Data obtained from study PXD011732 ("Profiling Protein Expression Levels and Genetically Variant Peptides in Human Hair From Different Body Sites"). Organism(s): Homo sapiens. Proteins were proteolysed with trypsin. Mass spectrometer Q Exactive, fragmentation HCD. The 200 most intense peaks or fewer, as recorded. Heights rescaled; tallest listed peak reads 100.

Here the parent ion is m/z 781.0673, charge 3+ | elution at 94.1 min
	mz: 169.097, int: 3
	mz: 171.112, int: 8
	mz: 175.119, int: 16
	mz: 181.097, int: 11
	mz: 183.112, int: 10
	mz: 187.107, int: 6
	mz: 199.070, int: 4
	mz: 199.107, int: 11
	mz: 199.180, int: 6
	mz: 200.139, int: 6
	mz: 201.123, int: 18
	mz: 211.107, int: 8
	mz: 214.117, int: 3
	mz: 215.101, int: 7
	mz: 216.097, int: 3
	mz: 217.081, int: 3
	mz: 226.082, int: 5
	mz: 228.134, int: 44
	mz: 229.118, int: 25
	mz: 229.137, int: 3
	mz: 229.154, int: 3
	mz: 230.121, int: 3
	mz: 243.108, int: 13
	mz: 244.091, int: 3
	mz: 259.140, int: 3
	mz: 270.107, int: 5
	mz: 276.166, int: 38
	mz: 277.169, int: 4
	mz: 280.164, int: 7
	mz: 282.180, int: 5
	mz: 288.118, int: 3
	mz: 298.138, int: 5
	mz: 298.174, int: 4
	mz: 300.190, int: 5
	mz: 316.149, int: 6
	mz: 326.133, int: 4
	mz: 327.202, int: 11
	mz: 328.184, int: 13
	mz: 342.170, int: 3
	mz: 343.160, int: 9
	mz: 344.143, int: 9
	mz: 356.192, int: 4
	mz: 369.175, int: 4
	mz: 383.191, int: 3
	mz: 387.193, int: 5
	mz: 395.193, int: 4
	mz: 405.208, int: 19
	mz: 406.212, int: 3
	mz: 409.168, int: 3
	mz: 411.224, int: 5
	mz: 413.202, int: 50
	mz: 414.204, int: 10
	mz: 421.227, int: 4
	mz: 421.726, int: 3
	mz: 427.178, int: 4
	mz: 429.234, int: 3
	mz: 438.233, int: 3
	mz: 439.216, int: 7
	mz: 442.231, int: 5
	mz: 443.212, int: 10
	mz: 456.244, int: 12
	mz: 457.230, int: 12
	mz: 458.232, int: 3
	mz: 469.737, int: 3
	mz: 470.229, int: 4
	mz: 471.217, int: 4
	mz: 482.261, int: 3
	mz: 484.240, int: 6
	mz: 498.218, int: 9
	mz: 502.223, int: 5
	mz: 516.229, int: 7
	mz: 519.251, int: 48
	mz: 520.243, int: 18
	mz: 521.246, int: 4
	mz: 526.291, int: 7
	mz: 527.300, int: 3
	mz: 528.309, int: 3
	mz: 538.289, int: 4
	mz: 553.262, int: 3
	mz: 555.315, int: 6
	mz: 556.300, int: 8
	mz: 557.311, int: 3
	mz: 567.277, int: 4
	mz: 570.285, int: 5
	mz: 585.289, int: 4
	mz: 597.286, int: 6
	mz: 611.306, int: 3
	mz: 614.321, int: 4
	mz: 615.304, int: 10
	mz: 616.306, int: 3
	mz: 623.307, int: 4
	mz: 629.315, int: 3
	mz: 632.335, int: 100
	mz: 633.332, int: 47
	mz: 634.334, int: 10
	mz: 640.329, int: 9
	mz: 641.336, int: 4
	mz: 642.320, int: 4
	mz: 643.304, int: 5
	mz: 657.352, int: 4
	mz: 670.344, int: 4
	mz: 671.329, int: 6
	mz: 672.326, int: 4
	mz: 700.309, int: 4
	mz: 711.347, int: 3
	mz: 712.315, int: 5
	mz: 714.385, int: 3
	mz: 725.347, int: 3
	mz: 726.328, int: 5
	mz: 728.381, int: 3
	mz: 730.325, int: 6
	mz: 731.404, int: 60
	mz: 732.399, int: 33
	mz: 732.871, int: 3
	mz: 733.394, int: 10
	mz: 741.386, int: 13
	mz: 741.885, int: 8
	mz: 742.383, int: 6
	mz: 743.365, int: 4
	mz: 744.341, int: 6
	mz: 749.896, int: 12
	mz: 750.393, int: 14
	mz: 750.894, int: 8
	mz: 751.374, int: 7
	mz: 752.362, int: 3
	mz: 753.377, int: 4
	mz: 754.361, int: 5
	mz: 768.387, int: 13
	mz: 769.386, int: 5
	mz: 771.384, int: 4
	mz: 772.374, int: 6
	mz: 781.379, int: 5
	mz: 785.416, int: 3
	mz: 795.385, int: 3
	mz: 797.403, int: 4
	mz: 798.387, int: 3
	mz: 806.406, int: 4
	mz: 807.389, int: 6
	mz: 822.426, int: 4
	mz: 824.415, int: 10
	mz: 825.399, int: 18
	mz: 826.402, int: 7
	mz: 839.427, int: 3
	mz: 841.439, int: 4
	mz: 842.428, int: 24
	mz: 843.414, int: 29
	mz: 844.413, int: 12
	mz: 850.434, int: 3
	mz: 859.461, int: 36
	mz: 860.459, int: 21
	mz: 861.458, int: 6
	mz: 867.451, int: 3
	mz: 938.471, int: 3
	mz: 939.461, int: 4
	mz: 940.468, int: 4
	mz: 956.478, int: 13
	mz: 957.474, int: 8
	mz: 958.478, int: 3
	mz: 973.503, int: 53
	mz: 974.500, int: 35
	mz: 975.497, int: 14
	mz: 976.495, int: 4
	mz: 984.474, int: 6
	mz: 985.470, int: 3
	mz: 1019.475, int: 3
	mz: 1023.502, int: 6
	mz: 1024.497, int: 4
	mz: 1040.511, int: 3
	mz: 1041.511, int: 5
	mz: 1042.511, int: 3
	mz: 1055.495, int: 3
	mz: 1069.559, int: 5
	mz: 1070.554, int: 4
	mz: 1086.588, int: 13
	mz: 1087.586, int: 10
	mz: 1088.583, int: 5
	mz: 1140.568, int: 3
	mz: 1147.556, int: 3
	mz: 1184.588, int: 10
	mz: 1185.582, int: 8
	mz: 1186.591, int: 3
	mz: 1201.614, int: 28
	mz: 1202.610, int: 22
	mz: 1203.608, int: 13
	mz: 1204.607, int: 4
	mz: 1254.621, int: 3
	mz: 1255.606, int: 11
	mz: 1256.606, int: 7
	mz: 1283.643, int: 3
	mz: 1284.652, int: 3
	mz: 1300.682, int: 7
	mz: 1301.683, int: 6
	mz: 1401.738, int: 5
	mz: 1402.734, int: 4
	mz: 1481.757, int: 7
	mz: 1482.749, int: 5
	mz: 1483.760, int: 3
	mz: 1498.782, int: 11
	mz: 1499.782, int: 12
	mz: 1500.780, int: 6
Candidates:
1. LN[+0.9840]VEVDTAPTVDLNQVLNETR (0.50)
Neutral mass: 2340.180 Da
Fragment assignments: 632.34 y5, 731.40 y6, 973.50 y8, 413.20 int PTVD, 519.25 y4, 228.13 int LN, 276.17 y2, 859.46 y7, 974.50 y8 isotope, 843.41 b8, 1201.61 y10, 229.12 b2, 842.43 y7-NH3, 1202.61 y10 isotope, 860.46 y7 isotope, 405.21 y3, 201.12 a2, 825.40 b8-H2O, 175.12 y1, 750.39 y13 2+ isotope, 975.50 y8 2nd isotope, 1086.59 y9, 741.39 y13-NH3 2+, 1203.61 y10 2nd isotope, 243.11 int NQ, 328.18 b3, 956.48 y8-NH3, 456.24 int VLNE, 749.90 y13 2+, 844.41 b8 isotope, 457.23 b4, 1499.78 y13 isotope, 181.10 int PT-H2O, 1255.61 b12, 199.11 int PT, 1498.78 y13, 327.20 int VLN, 1087.59 y9 isotope, 615.30 y5-NH3, 1184.59 y10-NH3, 414.20 int PTVD isotope, 443.21 int N[+0.9840]VEV, 343.16 int DLN, 344.14 int N[+0.9840]VE, 640.33 int PTVDLN, 556.30 b5, 750.89 y13 2+ 2nd isotope, 957.47 y8-NH3 isotope, 171.11 int PT-CO, 211.11 b2-H2O, 1185.58 y10-NH3 isotope, 741.89 y13-NH3 2+ isotope, 280.16 int PTV-H2O, 439.22 b4-H2O, 215.10 int N[+0.9840]V, 1256.61 b12 isotope, 826.40 b8-H2O isotope, 1481.76 y13-NH3, 1300.68 y11, 1023.50 b10-H2O, 772.37 b7, 742.38 y13-NH3 2+ 2nd isotope, 316.15 int VDT, 671.33 b6, 1301.68 y11 isotope, 200.14 int LN-CO, 187.11 int N[+0.9840]V-CO, 861.46 y7 2nd isotope, 1500.78 y13 2nd isotope, 226.08 int NE-H2O, 1069.56 y9-NH3, 298.14 int VDT-H2O, 502.22 y4-NH3, 442.23 int VDLN, 300.19 a3, 1482.75 y13-NH3 isotope, 754.36 b7-H2O, 1088.58 y9 2nd isotope, 1401.74 y12, 1041.51 b10, 270.11 int DTA-H2O, 326.13 int N[+0.9840]VE-H2O, 298.17 int PTV, 1024.50 b10-H2O isotope, 471.22 int DLNQ, 277.17 y2 isotope, 1070.55 y9-NH3 isotope, 1402.73 y12 isotope, 356.19 int LNQ, 976.50 y8 3rd isotope, 641.34 int PTVDLN isotope, 614.32 y5-H2O, 199.07 int DT-H2O, 538.29 b5-H2O, 1204.61 y10 3rd isotope, 421.23 y7-H2O 2+, 216.10 int NE-CO, 785.42 y14 2+, 421.73 y7-H2O 2+ isotope, 1186.59 y10-NH3 2nd isotope, 229.14 int LN isotope, 1483.76 y13-NH3 2nd isotope, 169.10 int AP, 1140.57 b11, 288.12 int DTA, 616.31 y5-NH3 isotope, 429.23 a4, 244.09 int NE, 958.48 y8-NH3 2nd isotope, 259.14 y2-NH3, 1042.51 b10 isotope, 406.21 y3 isotope, 230.12 b2 isotope, 458.23 b4 isotope, 217.08 int DT